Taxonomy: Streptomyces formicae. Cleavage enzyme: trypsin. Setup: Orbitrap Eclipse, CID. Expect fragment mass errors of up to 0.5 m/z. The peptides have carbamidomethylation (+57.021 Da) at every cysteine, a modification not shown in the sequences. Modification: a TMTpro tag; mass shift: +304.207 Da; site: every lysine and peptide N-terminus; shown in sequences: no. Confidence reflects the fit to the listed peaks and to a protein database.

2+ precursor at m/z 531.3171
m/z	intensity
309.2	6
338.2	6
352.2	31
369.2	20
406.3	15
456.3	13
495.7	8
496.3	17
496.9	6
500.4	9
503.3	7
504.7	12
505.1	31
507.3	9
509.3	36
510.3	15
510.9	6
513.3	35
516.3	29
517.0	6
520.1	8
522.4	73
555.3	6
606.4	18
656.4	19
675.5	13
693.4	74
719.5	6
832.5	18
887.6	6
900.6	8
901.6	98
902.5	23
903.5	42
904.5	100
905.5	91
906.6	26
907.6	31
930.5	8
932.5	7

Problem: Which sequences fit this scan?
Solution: {"TTVSPPR": "99%"}

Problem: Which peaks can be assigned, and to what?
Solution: y3-NH3 at 352.2, y3 at 369.2, b1 at 406.3, y4 at 456.3, b2 at 507.3, parent-H2O^2+ at 522.4, y5 at 555.3, b3 at 606.4, y6 at 656.4, b4-H2O at 675.5, b4 at 693.4, b6 at 887.6

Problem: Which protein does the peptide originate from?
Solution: Putative LacI-family transcriptional regulator (KY5_4005, A0A291QC32), residues 354 to 360.

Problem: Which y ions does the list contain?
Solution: y3, y4, y5 and y6.

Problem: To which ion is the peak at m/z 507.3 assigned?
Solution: m/z 507.3 corresponds to b2, i.e. the first 2 residues (TT), charge 1+.